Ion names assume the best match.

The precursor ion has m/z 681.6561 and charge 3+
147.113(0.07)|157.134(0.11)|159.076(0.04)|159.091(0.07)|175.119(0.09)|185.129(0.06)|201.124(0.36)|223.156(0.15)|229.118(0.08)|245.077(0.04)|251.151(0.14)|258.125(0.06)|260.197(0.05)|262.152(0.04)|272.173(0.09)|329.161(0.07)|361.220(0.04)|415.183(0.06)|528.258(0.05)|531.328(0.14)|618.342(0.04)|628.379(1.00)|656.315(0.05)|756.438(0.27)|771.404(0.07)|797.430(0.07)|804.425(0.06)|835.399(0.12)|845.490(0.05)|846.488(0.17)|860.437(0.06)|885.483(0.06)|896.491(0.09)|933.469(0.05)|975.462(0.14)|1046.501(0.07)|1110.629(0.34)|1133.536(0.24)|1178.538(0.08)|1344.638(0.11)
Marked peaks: 175.119 [y(1) +R] | 262.152 [y(2) +S] | 361.220 [y(3) +V] | 531.328 [y(5) +GL] | 628.379 [y(6) +P] | 756.438 [y(8) +GA] | 885.483 [y(9) +E] | 258.125 [b(2) +WA] | 329.161 [b(3) +A] | 528.258 [b(5) +AQ] | 656.315 [b(6) +Q] | 159.091 [W immonium]
Rank 1: WAAAQQADGGSDEGAPGLVSR
Certainty: 99%
Molecular formula: C85H131N27O32; Precursor error: +0.6 ppm; Matched intensity: 39%; Backbone bonds with an ion: 11 of 20; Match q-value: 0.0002; From protein: L-cysteine:1D-myo-inositol 2-amino-2-deoxy-alpha-D-glucopyranoside ligase (mshC, A0ABY3Z9M7); Protein positions: 379-399; Species: Streptomyces rimosus

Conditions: The analysed material came from Streptomyces rimosus subsp. rimosus. Conditions of this sample: material: cells. The digest was prepared with trypsin. For these measurements the instrument was Q Exactive HF. The peak lists were processed by MaxQuant, which moves fragments of known charge to their 1+ m/z.